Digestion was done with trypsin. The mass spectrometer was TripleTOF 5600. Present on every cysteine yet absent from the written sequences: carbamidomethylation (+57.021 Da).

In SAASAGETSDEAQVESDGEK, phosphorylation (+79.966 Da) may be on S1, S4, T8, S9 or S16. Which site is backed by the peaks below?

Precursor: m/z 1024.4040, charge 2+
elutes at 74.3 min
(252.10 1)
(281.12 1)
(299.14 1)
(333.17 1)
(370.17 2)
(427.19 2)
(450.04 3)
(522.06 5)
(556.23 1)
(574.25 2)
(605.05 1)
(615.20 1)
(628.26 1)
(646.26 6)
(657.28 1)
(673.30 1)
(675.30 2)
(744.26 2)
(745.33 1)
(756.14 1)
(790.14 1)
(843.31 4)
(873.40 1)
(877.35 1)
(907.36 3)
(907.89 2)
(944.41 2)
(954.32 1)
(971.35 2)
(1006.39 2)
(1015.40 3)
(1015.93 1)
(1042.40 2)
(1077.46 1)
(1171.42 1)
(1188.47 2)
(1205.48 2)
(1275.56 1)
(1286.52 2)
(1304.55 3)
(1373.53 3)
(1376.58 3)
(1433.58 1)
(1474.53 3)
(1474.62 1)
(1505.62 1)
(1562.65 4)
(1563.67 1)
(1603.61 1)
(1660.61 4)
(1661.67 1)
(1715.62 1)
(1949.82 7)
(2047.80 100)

The peptide is SAASAGETSDEAQVES[Phospho]DGEK; the site is S16. Agreement with y7 at 843.31, y9 at 1042.40 and b14 at 1304.55 is found for S16 but not for S9. The signal assigned to y7 at 843.31, b14 at 1304.55 and y12 at 1373.53 is compatible with S16 and not with T8. S16 accounts for y7 at 843.31, b14 at 1304.55 and y15 at 1660.61, which S4 cannot do.

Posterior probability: 0.99
Peak assignments: 299.14 (b4-H2O), 333.17 (y3), 370.17 (b5-H2O), 427.19 (b6-H2O), 556.23 (b7-H2O), 574.25 (b7), 615.20 (y5), 646.26 (y6-H3PO4), 657.28 (b8-H2O), 675.30 (b8), 745.33 (y7-H3PO4), 843.31 (y7), 873.40 (y8-H3PO4), 877.35 (b10), 971.35 (y8), 1006.39 (b11), 1015.40 (p-H2O 2+), 1042.40 (y9), 1171.42 (y10), 1188.47 (b13-NH3), 1205.48 (b13), 1286.52 (b14-H2O), 1304.55 (b14), 1373.53 (y12), 1376.58 (y13-H3PO4), 1433.58 (b15), 1474.53 (y13), 1505.62 (y14-H3PO4), 1562.65 (y15-H3PO4), 1603.61 (y14), 1660.61 (y15), 1715.62 (b17)